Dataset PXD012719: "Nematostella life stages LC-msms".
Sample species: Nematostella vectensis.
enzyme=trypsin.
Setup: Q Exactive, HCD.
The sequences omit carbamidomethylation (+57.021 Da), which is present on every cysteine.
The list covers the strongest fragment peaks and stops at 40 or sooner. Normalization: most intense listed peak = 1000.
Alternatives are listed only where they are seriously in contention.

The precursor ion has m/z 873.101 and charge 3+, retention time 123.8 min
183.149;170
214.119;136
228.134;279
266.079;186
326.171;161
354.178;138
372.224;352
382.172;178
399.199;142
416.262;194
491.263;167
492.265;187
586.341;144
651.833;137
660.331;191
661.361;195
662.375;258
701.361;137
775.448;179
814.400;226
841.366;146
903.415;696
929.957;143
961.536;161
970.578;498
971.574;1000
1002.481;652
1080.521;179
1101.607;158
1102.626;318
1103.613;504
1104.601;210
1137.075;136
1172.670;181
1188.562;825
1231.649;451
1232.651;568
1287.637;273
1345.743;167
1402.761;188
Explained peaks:
416.262  y3
660.331  y5
903.415  y7
1002.481  y8
1188.562  y9
1287.637  y10
214.119  b2
841.366  b7
Possible identities:
1. (carb)-GIFHNNDKTFLVWVNEEDQLR, 35%
2. something else, 65%